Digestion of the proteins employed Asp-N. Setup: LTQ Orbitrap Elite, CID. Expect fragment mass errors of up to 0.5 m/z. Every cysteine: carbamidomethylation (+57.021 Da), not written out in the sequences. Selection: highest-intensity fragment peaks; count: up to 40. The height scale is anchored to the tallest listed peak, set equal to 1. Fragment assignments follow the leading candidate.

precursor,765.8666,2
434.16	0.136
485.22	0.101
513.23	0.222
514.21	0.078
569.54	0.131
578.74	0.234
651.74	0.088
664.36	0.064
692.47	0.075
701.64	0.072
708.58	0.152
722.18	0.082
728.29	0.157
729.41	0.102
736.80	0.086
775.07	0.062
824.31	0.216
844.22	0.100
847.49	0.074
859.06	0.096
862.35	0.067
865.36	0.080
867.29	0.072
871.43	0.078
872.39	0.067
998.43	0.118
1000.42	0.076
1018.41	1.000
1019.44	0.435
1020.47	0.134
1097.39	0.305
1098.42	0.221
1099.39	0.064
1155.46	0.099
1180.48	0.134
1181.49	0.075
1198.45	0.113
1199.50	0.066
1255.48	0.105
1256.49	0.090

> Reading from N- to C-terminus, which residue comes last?
E (glutamate).

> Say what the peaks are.
ion	m/z
y9	1018.41
y9 iso1	1019.44
b9	1097.39
y10^2	578.74
b4	513.23
b9 iso1	1098.42
y12^2	708.58
y4	434.16
b10-H2O	1180.48
b8	998.43
b10	1198.45
b11	1255.48
a4	485.22
y10	1155.46
b11 iso1	1256.49
y11^2	651.74
b4 iso1	514.21
y9-H2O	1000.42
b12^2	692.47
b7	867.29
b10 iso1	1199.50
y6	664.36

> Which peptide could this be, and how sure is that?
DLFHPEQMVTGKE - secure, 99%

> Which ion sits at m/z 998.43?
You are looking at b8 at m/z 998.43, which corresponds to the first 8 residues (DLFHPEQM), charge 1+.

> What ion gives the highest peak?
m/z: 1018.41 | Ion: y9 | Description: the last 9 residues (PEQMVTGKE), charge 1+

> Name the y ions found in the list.
y4, y6, y9, y10, y11 and y12.